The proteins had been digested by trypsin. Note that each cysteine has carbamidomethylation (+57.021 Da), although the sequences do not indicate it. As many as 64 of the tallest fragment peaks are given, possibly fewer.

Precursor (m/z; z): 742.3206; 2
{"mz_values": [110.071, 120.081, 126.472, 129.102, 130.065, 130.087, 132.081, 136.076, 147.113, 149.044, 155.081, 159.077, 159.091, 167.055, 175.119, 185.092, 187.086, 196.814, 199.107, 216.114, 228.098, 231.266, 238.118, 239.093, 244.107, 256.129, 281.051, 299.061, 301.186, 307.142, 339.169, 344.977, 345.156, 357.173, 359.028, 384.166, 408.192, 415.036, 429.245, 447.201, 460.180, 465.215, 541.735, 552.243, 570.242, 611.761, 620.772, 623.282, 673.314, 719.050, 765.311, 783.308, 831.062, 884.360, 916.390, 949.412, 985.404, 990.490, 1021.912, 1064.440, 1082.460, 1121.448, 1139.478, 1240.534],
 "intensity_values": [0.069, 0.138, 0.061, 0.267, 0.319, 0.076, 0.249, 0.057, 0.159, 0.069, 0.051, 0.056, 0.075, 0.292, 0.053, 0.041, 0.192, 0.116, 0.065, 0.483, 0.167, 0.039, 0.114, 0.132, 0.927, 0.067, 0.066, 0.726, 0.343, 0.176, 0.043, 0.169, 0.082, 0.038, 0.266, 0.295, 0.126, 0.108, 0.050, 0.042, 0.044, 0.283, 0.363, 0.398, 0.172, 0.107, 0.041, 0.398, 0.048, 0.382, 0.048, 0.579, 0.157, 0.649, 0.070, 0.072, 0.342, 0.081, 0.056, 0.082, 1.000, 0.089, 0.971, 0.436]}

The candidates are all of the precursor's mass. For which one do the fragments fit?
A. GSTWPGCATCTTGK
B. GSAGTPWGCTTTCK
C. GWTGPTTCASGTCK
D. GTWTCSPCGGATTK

Candidate C: GWTGPTTCASGTCK.

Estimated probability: 99%
Ions assigned: 129.102 is y(1)-H2O, 130.087 is y(1)-NH3, 147.113 is y(1), 155.081 is int. GP, 159.077 is int. TG, 159.091 is imm W, 199.107 is int. PT, 216.114 is a(2), 238.118 is int. TGP-H2O, 244.107 is b(2), 256.129 is int. TGP, 307.142 is y(2), 345.156 is b(3), 384.166 is b(4)-H2O, 408.192 is y(3), 447.201 is y(4)-H2O, 465.215 is y(4), 541.735 is y(10)++, 552.243 is y(5), 570.242 is y(11)++, 611.761 is y(12)-H2O++, 620.772 is y(12)++, 623.282 is y(6), 765.311 is y(7)-H2O, 783.308 is y(7), 884.360 is y(8), 985.404 is y(9), 1064.440 is y(10)-H2O, 1082.460 is y(10), 1139.478 is y(11), 1240.534 is y(12)